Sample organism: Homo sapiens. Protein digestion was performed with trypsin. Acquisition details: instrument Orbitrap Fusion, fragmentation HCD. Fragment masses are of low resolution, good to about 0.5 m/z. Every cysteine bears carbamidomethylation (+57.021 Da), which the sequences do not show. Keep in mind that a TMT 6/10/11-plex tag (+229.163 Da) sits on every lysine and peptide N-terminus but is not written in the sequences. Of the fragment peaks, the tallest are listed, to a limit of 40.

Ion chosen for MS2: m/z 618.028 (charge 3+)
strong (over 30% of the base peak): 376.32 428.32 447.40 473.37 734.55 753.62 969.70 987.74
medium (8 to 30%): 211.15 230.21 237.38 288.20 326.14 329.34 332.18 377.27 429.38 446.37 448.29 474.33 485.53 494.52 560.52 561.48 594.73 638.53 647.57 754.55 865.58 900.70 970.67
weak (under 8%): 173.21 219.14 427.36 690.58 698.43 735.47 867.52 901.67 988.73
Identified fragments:
376.32,y1 +K
447.40,y2 +A
560.52,y3 +L
647.57,y4 +S
734.55,y5 +S
865.58,y6 +M
329.34,b1 +V
428.32,b2 +V
638.53,b4 +PL
753.62,b5 +D
900.70,b6 +F
987.74,b7 +S
494.52,b7++
485.53,b7-H2O++
377.27,y1 13C
448.29,y2 13C
561.48,y3 13C
754.55,b5 13C
901.67,b6 13C
988.73,b7 13C
Top candidate: VVPLDFSMSSLAK (99%)
Chemical formula: C79[13C]8H144N16[15N]2O23S; Matched intensity: 69%; Bonds covered: 11 of 12; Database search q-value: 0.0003; Protein: Mismatch repair endonuclease PMS2 (PMS2, P54278); Organism: Homo sapiens; Precursor neutral mass: 1851.062 Da